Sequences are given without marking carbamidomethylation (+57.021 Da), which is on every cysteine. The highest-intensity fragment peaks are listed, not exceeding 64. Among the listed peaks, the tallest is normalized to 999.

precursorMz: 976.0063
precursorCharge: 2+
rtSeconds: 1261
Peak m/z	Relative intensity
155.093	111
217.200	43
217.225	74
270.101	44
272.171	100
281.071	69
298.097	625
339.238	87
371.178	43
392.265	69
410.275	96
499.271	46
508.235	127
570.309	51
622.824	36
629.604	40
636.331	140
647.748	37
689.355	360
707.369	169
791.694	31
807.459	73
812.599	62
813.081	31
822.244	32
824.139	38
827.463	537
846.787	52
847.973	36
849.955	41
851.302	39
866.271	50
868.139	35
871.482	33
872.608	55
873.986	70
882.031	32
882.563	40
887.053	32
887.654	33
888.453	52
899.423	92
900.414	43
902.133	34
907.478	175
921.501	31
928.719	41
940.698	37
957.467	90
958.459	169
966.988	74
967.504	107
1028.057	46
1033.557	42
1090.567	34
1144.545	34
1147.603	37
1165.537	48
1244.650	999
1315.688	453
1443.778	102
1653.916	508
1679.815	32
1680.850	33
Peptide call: HCPLKAPGGPEAGAAHKPR (99%)
Modified residues: only the fixed ones
Elemental formula: C84H135N29O23S
Monoisotopic mass: 1950.0006 Da
Mass error: -1.3 ppm
Bond coverage: 10 of 18
Measured neutral mass: 1949.998 Da
Ions assigned:
272.171 y2
807.459 y8
1033.557 y10
1090.567 y11
1147.603 y12
1244.650 y13
622.824 y13^2
1315.688 y14
1443.778 y15
1653.916 y17
827.463 y17^2
907.478 y18^2
298.097 b2
508.235 b4
636.331 b5
707.369 b6
1144.545 b11
1679.815 b17
689.355 b6-H2O
270.101 a2
966.988 p-H2O^2
967.504 p-NH3^2
339.238 int PLK
410.275 int PLKA
499.271 int CPLK

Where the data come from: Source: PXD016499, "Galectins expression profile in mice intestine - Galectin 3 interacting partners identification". Origin (species): Mus musculus. Proteins were proteolysed with trypsin. The experiment used HCD for fragmentation.